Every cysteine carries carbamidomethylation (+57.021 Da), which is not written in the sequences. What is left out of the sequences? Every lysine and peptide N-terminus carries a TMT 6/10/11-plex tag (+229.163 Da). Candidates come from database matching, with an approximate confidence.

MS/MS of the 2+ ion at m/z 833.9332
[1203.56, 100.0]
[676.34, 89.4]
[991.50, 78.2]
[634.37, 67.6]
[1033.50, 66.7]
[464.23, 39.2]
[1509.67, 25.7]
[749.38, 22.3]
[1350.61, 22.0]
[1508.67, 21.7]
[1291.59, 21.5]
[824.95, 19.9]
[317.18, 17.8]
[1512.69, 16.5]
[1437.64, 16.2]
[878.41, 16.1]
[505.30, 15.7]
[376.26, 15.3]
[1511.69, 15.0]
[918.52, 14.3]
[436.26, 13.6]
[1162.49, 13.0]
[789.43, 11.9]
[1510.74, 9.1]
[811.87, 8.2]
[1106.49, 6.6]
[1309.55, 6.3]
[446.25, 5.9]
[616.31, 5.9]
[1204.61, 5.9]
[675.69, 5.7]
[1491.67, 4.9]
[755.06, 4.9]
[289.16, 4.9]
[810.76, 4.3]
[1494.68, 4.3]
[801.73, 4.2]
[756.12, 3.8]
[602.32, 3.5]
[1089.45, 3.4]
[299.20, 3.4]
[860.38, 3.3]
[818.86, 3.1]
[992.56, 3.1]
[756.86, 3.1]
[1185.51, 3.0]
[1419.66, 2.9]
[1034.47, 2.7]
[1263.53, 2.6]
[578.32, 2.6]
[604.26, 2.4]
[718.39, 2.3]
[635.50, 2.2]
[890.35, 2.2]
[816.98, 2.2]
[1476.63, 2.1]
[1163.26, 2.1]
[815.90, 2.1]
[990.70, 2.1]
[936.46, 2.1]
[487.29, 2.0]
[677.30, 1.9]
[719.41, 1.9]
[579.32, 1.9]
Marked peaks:
376.26	y_1
505.30	y_2
634.37	y_3
749.38	y_4
878.41	y_5
991.50	y_6
1106.49	y_7
1203.56	y_8
602.32	y_8 2+
1350.61	y_9
317.18	b_1
464.23	b_2
676.34	b_4
789.43	b_5
918.52	b_6
1033.50	b_7
1162.49	b_8
1291.59	b_9
487.29	y_2-H2O
616.31	y_3-H2O
860.38	y_5-H2O
1089.45	y_7-NH3
1185.51	y_8-H2O
446.25	b_2-H2O
289.16	a_1
436.26	a_2
1263.53	a_9
824.95	p-H2O 2+
635.50	y_3 isotope
677.30	b_4 isotope
992.56	y_6 isotope
1034.47	b_7 isotope
1204.61	y_8 isotope
Suggested sequence: SFPDIEDEEK - almost certain
Mods: only the fixed ones
Molecular formula: C68[13C]8H117N13[15N]2O26
Bonds covered: 9 of 9
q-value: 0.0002
From protein: Zinc finger protein 318 (ZNF318, Q5VUA4)
Measured neutral mass: 1665.852 Da
Stretches of unproven order: none

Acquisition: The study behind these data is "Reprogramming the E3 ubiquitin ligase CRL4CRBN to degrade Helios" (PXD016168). The sample was taken from Homo sapiens. The digest was prepared with trypsin. The spectra come from Orbitrap Fusion Lumos, and fragmentation was by CID. Low-resolution MS/MS; allow 0.5 m/z on fragment masses.